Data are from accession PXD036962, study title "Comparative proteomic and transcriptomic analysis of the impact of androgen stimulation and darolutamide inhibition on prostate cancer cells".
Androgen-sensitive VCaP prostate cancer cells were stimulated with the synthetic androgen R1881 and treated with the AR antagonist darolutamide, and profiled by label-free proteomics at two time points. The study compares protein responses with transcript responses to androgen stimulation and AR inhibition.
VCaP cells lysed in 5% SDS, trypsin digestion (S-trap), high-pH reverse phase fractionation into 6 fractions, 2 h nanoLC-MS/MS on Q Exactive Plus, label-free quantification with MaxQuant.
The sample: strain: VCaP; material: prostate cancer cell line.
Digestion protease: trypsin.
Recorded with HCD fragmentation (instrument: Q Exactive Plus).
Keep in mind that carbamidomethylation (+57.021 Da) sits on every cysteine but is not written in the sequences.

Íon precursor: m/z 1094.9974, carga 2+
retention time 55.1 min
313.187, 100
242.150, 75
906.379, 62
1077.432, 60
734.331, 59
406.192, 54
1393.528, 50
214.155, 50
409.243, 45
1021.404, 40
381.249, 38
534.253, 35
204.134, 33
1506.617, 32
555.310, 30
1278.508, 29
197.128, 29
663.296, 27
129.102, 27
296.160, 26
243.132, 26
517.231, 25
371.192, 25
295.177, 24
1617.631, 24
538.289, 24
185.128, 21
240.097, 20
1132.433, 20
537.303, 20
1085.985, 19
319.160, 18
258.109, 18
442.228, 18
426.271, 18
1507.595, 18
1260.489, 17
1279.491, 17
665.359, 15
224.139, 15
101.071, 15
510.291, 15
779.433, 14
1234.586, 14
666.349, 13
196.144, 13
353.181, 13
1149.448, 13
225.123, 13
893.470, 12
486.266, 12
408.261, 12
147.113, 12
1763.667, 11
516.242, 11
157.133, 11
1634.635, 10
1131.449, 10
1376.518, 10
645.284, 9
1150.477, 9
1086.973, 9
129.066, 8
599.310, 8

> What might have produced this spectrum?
{"QLALEQLDEQDGDAEQSN[Deamidated]GK": "near certain, 99%"}

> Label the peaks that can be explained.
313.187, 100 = b(3)
242.150, 75 = b(2)
906.379, 62 = y(9)
1077.432, 60 = ?
734.331, 59 = y(7)
406.192, 54 = y(4)
1393.528, 50 = y(13)
214.155, 50 = a(2)
409.243, 45 = b(4)-NH3
1021.404, 40 = y(10)
381.249, 38 = ?
534.253, 35 = y(5)
204.134, 33 = y(2)
1506.617, 32 = y(14)
555.310, 30 = b(5)
1278.508, 29 = y(12)
197.128, 29 = ?
663.296, 27 = y(6)
129.102, 27 = y(1)-H2O
296.160, 26 = b(3)-NH3
243.132, 26 = internal LE
517.231, 25 = y(5)-NH3
371.192, 25 = internal LEQ
295.177, 24 = b(3)-H2O
1617.631, 24 = y(15)-NH3
538.289, 24 = b(5)-NH3
185.128, 21 = internal LA
240.097, 20 = internal EQ-H2O
1132.433, 20 = y(11)-NH3
537.303, 20 = b(5)-H2O
1085.985, 19 = precursor-H2O++
319.160, 18 = y(3)
258.109, 18 = internal EQ
442.228, 18 = internal ALEQ
426.271, 18 = b(4)
1507.595, 18 = ?
1260.489, 17 = y(12)-H2O
1279.491, 17 = ?
665.359, 15 = b(6)-H2O
224.139, 15 = b(2)-H2O
101.071, 15 = a(1)
510.291, 15 = ?
779.433, 14 = b(7)-NH3
1234.586, 14 = ?
666.349, 13 = b(6)-NH3
196.144, 13 = ?
353.181, 13 = internal LEQ-H2O
1149.448, 13 = ?
225.123, 13 = b(2)-NH3
893.470, 12 = b(8)-H2O
486.266, 12 = ?
408.261, 12 = b(4)-H2O
147.113, 12 = y(1)
1763.667, 11 = ?
516.242, 11 = y(5)-H2O
157.133, 11 = internal LA-CO
1634.635, 10 = ?
1131.449, 10 = y(11)-H2O
1376.518, 10 = y(13)-NH3
645.284, 9 = y(6)-H2O
1150.477, 9 = ?
1086.973, 9 = ?
129.066, 8 = ?
599.310, 8 = ?

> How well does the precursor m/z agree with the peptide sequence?
With a calculated m/z of 1094.9957, the error comes to +1.6 ppm.